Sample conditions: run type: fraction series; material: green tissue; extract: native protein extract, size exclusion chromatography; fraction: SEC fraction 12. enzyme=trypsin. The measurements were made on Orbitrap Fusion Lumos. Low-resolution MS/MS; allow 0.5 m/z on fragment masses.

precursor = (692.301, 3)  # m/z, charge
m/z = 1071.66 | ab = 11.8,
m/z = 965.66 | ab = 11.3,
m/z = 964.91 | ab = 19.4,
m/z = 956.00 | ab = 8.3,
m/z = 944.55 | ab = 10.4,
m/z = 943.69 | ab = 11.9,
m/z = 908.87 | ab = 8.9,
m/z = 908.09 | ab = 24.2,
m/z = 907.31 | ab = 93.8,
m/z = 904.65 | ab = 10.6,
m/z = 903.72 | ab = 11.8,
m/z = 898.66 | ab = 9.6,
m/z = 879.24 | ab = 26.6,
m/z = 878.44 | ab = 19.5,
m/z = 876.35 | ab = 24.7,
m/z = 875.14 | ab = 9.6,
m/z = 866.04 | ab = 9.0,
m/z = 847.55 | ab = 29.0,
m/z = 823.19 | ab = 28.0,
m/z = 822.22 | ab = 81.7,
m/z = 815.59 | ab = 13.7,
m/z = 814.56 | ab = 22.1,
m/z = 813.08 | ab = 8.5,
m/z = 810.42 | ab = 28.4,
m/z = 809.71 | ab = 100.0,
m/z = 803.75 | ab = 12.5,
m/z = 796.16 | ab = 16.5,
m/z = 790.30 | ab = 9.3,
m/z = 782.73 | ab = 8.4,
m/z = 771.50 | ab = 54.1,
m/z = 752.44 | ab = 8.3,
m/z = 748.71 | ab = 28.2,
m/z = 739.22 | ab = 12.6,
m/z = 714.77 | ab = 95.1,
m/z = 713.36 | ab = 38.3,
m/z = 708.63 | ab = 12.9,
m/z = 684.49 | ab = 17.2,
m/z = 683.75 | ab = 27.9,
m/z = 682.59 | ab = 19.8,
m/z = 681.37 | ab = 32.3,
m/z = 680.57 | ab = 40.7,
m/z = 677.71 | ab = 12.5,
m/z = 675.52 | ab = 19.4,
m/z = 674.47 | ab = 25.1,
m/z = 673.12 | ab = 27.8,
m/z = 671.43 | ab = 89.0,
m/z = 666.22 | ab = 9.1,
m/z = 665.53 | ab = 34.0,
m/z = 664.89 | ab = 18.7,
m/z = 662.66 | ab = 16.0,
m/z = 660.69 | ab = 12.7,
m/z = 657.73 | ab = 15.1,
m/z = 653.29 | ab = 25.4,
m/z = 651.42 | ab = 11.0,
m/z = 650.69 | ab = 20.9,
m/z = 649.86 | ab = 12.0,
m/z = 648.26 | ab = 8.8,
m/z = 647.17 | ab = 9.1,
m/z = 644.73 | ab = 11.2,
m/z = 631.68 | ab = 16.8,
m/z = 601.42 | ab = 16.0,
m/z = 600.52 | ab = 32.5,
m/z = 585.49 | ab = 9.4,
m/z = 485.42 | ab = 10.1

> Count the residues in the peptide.
17 amino acid residues.

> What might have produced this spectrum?
M(+15.99)DGLM(+15.99)ATHDQETLDYFR [very strong, 99%]

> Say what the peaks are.
485.42 = y3, 600.52 = y4, 713.36 = y5, 814.56 = y6, 943.69 = y7, 1071.66 = y8, 662.66 = y10++, 748.71 = y12++, 822.22 = y13++, 878.44 = y14++, 907.31 = y15++, 651.42 = b6, 752.44 = b7, 631.68 = b11++, 796.16 = b14++, 601.42 = y4 iso1, 815.59 = y6 iso1